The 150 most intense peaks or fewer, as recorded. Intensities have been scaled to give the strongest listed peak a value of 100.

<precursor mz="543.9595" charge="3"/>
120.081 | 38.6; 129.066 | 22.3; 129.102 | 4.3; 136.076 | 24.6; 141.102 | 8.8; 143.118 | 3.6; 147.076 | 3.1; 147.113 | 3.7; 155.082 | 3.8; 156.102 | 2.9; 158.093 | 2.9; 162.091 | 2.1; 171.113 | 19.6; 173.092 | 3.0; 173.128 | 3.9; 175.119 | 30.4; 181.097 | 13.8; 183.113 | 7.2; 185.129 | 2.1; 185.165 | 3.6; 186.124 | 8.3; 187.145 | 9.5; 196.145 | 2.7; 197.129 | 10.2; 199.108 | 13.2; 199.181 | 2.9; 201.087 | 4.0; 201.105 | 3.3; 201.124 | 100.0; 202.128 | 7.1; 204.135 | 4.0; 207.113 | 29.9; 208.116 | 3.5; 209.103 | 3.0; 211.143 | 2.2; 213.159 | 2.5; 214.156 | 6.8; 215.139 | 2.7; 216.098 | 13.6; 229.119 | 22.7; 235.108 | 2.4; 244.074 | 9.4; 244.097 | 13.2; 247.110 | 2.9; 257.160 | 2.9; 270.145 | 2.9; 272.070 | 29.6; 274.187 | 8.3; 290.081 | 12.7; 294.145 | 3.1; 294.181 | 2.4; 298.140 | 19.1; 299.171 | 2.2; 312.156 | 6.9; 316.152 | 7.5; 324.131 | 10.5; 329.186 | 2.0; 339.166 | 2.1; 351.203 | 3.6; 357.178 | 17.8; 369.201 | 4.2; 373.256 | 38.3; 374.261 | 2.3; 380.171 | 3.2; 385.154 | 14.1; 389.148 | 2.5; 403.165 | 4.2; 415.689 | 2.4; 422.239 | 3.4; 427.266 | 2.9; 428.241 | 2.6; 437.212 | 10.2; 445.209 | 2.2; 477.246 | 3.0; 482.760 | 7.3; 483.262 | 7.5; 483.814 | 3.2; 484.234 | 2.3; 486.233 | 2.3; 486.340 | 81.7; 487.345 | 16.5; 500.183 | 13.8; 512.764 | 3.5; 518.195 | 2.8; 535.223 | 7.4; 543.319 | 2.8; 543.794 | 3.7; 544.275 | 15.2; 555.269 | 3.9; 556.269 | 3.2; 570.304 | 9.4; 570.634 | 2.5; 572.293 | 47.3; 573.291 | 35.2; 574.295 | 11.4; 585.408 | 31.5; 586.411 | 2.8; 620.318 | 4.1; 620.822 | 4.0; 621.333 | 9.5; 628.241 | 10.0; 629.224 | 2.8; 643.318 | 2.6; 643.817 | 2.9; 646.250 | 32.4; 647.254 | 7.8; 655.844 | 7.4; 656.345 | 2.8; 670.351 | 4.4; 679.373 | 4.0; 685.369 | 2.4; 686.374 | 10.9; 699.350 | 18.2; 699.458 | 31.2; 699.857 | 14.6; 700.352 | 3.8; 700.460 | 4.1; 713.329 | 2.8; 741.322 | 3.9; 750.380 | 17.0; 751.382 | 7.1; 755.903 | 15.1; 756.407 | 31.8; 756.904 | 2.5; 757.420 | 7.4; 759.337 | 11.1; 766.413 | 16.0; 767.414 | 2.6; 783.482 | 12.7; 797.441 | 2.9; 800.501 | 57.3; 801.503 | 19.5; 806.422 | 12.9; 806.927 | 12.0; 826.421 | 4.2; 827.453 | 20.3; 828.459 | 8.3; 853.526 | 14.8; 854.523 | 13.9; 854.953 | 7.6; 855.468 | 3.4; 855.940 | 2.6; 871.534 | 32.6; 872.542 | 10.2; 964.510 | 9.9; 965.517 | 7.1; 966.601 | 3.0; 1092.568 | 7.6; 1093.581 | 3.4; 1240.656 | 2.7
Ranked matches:
1. EC(+57.02)LDQIATNVLVVR (confidence 0.99)
Elemental formula: C69H120N20O23S
Monoisotopic mass: 1628.8556 Da
Precursor mass error: +0.7 ppm
Share of listed intensity explained: 36%
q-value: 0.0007
Measured neutral mass: 1628.857 Da
Annotated peaks: 486.340 -> y4 | 800.501 -> y7 | 373.256 -> y3 | 871.534 -> y8 | 646.250 -> b5 | 585.408 -> y5 | 699.458 -> y6 | 175.119 -> y1 | 272.070 -> b2-H2O | 801.503 -> y7 isotope | 357.178 -> internal LDQ | 487.345 -> y4 isotope | 853.526 -> y8-H2O | 385.154 -> b3-H2O | 854.523 -> y8-H2O isotope | 500.183 -> b4-H2O | 290.081 -> b2 | 759.337 -> b6 | 872.542 -> y8 isotope | 628.241 -> b5-H2O | 274.187 -> y2 | 647.254 -> b5 isotope | 403.165 -> b3 | 700.460 -> y6 isotope | 741.322 -> b6-H2O | 483.814 -> y9-H2O 2+ | 257.160 -> y2-NH3 | 427.266 -> y8-H2O 2+ | 158.093 -> y1-NH3 | 586.411 -> y5 isotope | 518.195 -> b4 | 629.224 -> b5-NH3 | 389.148 -> internal C(+57.02)LD | 374.261 -> y3 isotope

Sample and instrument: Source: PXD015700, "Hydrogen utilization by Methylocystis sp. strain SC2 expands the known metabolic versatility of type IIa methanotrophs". Sample organism: Methylocystis hydrogenophila. The sample: strain: SC2; material: cells. The protein sample was treated with trypsin for digestion. The instrument was Q Exactive.